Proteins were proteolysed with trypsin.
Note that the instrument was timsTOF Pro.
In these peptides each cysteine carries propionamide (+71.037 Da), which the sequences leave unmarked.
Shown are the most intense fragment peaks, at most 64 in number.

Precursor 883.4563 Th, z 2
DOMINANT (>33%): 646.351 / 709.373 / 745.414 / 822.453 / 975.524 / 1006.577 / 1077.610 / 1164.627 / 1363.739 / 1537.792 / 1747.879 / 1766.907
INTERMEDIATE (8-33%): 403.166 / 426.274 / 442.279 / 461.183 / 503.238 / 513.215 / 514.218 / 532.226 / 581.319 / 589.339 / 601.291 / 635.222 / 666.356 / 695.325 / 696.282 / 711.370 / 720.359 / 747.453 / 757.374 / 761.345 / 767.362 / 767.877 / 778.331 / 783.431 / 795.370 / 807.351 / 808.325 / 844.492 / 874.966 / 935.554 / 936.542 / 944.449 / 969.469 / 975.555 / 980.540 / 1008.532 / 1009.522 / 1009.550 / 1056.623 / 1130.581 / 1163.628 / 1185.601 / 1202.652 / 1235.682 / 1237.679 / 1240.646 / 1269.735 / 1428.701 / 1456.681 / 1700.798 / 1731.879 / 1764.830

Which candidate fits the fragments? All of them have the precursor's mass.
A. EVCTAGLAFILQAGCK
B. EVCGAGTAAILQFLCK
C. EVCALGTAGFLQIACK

Answer: B
Matched ions (b and y): 3 for A, 12 for B and 3 for C.

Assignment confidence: 99%
Explained peaks: 403.17 b3, 426.27 int. AILQ, 513.22 b5-18, 581.32 y4, 709.37 y5, 822.45 y6, 935.55 y7, 944.45 b10, 1006.58 y8, 1077.61 y9, 1185.60 b12, 1235.68 y11, 1363.74 y13, 1428.70 b14-17, 1537.79 y14